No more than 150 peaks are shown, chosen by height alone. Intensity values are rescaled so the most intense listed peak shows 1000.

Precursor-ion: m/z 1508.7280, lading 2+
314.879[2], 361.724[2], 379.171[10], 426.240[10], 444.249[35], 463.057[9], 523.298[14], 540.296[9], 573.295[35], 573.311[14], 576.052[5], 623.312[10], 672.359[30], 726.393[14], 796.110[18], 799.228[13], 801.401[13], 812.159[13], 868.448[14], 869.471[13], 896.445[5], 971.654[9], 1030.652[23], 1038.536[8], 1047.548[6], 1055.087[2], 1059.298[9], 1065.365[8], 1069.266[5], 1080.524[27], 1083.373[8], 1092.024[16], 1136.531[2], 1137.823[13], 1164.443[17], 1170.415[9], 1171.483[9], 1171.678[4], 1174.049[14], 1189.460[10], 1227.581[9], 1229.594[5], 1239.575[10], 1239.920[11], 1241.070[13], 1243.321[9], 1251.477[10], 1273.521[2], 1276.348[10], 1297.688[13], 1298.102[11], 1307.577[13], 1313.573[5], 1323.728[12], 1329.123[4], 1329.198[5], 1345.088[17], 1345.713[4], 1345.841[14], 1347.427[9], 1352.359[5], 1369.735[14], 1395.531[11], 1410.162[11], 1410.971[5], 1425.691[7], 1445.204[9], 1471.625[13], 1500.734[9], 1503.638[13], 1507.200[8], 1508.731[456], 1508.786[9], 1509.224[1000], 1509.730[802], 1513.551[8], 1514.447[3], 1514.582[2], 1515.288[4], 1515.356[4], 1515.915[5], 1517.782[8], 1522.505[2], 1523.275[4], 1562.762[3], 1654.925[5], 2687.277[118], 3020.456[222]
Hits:
  SLEPLPSSGPDFGGLGEEAEFVEVEPEAK - strong
Modifications: none | Formula: C134H202N30O49 | Monoisotopic mass: 3015.4237 Da | Mass error: +5.9 ppm | Share of listed intensity explained: 75% | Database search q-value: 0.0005 | Observed mass: 3015.441 Da | Order not shown by the fragments: S1-E3, P4-L5, P6-G9, P10-D11, G13-E20, F21-V22, P26-K29
Peak identities: 444.25: y4, 573.30: y5 +E, 672.36: y6 +V, 801.40: y7 +E, 1047.55: y9 +FV, 2687.28: y26, 540.30: b5, 868.45: b9, 1080.52: b11 +PD, 1227.58: b12 +F, 426.24: y4-H2O, 1229.59: y11-H2O, 1508.73: precursor²⁺, 1509.22: precursor²⁺ iso1, 1509.73: precursor²⁺ iso2

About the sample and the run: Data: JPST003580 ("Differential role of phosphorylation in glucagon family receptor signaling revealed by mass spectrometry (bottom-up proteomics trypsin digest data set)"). This sample is of Homo sapiens origin. Sample conditions: strain: FreeStyle 293-F; material: cells; treatment: biotinylated GCGR agonist; dose: 1 µM; time: 10 min. The proteins were cleaved with trypsin.